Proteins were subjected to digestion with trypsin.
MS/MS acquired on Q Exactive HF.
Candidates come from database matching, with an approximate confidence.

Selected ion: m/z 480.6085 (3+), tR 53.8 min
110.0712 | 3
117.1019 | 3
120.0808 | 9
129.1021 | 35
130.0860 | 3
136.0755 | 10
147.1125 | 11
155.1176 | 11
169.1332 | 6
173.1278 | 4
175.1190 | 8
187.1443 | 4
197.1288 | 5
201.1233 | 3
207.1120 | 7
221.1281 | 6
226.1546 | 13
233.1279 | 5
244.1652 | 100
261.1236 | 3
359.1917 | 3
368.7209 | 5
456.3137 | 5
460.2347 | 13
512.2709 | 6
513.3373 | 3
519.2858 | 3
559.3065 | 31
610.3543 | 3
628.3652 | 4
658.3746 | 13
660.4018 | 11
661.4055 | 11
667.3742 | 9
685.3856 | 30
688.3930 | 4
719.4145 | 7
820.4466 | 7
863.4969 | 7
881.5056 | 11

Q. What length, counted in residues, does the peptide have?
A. Residue count: 14.

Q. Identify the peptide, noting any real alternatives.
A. KTLLGDGPVVTDPK
Est. probability: 0.99

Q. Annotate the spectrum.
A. 129.1021 [y1-H2O] | 130.0860 [y1-NH3] | 147.1125 [y1] | 169.1332 [internal PV-CO] | 173.1278 [internal VT-CO] | 197.1288 [internal PV] | 201.1233 [internal VT] | 226.1546 [y2-H2O] | 244.1652 [y2] | 359.1917 [y3] | 456.3137 [b4] | 460.2347 [y4] | 512.2709 [internal PVVTD] | 513.3373 [b5] | 559.3065 [y5] | 610.3543 [b6-H2O] | 628.3652 [b6] | 658.3746 [y6] | 667.3742 [b7-H2O] | 685.3856 [b7] | 863.4969 [b9-H2O] | 881.5056 [b9]

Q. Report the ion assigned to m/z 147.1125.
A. m/z 147.1125 represents y1, namely the last residue (K), charge 1+.

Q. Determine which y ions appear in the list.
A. y1, y2, y3, y4, y5 and y6.

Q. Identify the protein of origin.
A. Rho GDP-dissociation inhibitor 2 (ARHGDIB, P52566), residues 50 to 63.